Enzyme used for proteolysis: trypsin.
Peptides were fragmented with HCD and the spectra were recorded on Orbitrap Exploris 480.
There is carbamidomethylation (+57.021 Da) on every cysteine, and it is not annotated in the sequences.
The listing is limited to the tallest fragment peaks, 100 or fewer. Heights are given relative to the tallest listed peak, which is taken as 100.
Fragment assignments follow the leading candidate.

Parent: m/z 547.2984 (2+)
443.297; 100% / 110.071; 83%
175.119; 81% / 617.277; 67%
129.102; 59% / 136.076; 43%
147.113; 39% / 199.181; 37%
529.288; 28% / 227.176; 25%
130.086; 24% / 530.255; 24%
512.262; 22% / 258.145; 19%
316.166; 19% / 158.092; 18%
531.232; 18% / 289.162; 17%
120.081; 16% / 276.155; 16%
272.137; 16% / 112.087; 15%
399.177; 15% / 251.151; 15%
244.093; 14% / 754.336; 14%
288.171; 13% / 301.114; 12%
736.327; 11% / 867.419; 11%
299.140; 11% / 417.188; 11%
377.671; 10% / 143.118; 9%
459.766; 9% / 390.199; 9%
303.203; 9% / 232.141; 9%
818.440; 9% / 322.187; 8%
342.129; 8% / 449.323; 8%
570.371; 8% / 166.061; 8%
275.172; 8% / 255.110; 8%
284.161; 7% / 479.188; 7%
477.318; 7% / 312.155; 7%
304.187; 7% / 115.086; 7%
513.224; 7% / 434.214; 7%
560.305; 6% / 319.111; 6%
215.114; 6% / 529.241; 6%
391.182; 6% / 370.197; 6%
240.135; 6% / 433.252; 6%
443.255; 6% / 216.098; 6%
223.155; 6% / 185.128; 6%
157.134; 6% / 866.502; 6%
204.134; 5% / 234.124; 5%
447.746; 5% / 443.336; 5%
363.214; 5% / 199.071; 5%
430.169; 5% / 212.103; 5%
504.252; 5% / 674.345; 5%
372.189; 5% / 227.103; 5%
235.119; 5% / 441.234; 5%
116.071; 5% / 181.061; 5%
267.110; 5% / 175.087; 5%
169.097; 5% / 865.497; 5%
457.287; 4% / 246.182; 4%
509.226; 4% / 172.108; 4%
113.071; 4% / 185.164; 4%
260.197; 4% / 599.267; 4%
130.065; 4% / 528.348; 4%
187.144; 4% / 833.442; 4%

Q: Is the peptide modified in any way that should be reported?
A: No, there is none to report.

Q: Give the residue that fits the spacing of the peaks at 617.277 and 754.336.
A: Gap 137.059: histidine (H), residue mass 137.059.

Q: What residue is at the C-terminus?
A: It is lysine (K).

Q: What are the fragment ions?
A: 147.113 [y1], 276.155 [y2], 391.182 [y3], 617.277 [y5], 754.336 [y6], 377.671 [y6(2+)], 867.419 [y7], 434.214 [y7(2+)], 227.176 [b2], 477.318 [b4], 818.440 [b7], 129.102 [y1-H2O], 130.086 [y1-NH3], 258.145 [y2-H2O], 599.267 [y5-H2O], 736.327 [y6-H2O], 199.181 [a2], 449.323 [a4], 342.129 [internal-PED], 479.188 [internal-HPED], 110.071 [immonium H]

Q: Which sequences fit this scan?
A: LIIHPEDEK (prob. 99%)

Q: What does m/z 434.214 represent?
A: Identity of m/z 434.214: y7(2+) - the last 7 residues (IHPEDEK), charge 2+.

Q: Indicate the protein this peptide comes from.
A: Phosphoribosylformylglycinamidine cyclo-ligase (purM, A0A857DHK3), residues 302 to 310.